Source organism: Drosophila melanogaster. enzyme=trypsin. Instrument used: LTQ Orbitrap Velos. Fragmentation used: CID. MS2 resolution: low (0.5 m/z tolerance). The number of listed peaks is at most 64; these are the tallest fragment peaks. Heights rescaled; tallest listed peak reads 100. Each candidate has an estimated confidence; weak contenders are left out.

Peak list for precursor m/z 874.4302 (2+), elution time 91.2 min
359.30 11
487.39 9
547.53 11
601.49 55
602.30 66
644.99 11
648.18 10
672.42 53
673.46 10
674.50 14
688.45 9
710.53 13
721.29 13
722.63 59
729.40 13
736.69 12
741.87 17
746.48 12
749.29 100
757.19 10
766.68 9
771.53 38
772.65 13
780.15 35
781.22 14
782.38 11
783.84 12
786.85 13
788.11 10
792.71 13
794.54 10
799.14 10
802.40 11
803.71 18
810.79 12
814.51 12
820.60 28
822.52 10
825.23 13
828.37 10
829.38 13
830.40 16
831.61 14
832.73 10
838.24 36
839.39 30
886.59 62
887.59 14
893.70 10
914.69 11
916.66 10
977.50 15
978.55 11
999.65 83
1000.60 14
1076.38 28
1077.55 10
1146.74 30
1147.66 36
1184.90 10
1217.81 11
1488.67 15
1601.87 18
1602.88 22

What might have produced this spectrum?
[Acetyl]-M[Oxidation]DPEAFLDVANQVIK - 0.99

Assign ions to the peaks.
[(749.29, "b6"), (999.65, "y9"), (602.30, "b5"), (886.59, "y8"), (722.63, "y13 2+"), (601.49, "y5"), (672.42, "y6"), (771.53, "y7"), (1147.66, "b10"), (780.15, "y14 2+"), (1146.74, "y10"), (1602.88, "b14 13C"), (1601.87, "b14"), (1488.67, "b13"), (977.50, "b8"), (1000.60, "y9 13C"), (887.59, "y8 13C"), (772.65, "y7 13C"), (721.29, "a6"), (978.55, "b8 13C"), (1217.81, "y11"), (359.30, "y3"), (673.46, "y6 13C"), (487.39, "y4")]

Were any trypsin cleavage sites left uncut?
None.